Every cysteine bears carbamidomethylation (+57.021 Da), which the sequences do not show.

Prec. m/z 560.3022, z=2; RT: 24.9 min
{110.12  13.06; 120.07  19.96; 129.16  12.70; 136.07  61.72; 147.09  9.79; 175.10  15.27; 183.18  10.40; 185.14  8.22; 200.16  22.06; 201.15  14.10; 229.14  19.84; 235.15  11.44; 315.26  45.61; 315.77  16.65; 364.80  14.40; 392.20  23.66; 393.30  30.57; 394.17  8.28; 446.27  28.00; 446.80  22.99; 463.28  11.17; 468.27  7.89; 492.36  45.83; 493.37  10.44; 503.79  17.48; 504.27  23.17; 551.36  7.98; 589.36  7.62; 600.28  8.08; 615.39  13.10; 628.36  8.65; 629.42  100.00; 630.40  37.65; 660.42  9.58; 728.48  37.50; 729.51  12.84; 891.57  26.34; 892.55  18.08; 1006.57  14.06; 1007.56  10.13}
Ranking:
1. LDYVHVFAR (99%)
Mods: none | Calculated monoisotopic mass: 1118.5873 Da | Error: +2.3 ppm | Share of listed intensity explained: 76% | Protein: FeS assembly ATPase SufC (Nmar_0516, A9A1Z9) | Order taken from the database: F7-A8
Assignments:
* 175.10 = y1
* 393.30 = y3
* 492.36 = y4
* 629.42 = y5
* 315.26 = y5²⁺
* 728.48 = y6
* 364.80 = y6²⁺
* 891.57 = y7
* 446.27 = y7²⁺
* 1006.57 = y8
* 503.79 = y8²⁺
* 229.14 = b2
* 392.20 = b3
* 628.36 = b5
* 463.28 = a4
* 551.36 = prec-H2O²⁺
* 110.12 = imm H
* 120.07 = imm F
* 136.07 = imm Y
* 394.17 = y3 iso1
* 493.37 = y4 iso1
* 630.40 = y5 iso1
* 729.51 = y6 iso1
* 892.55 = y7 iso1
* 1007.56 = y8 iso1

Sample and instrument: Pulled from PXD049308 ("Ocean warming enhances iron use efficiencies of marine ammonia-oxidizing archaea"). The sample under study is from Nitrosopumilus maritimus SCM1. Sample details: strain: SCM1; material: whole cells; medium: trace metal clean medium with 1 mM ammonia. The sample was digested using trypsin. Measurements were performed with Orbitrap Fusion as the instrument. The fragment scans are low resolution (about ±0.5 m/z).